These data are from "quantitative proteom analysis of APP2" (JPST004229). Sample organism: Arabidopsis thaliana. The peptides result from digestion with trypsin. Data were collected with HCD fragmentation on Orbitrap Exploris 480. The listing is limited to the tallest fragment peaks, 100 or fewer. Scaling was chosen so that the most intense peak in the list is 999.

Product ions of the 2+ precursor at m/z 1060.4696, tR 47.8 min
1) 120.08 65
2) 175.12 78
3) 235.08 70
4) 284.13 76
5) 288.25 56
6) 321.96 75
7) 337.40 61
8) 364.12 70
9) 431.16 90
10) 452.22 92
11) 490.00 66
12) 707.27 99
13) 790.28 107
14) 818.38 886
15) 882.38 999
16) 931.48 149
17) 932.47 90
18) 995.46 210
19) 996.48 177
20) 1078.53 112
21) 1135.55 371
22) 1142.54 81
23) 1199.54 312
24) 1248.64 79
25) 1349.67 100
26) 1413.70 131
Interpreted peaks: 175.12 y1; 452.22 y3; 882.38 y7; 995.46 y8; 1142.54 y9; 1199.54 y10; 1413.70 y12; 707.27 b6; 818.38 y7-CH4SO; 1078.53 y9-CH4SO; 1135.55 y10-CH4SO; 1248.64 y11-CH4SO; 284.13 b3-H2O; 431.16 b4-H2O; 790.28 b7-H2O; 235.08 internal SM[+15.9949]; 364.12 internal SM[+15.9949]E; 120.08 imm. F
Peptide call: DVSM[+15.9949]EETLGFIPGM[+15.9949]ENYR
Confidence: probable
Formula: C90H138N22O33S2 | Share of listed intensity explained: 84% | Bond coverage: 7 of 17 | Neutral mass: 2118.925 Da | Residues whose order the peaks leave open: D1-E6, T7-L8, P12-E15, N16-Y17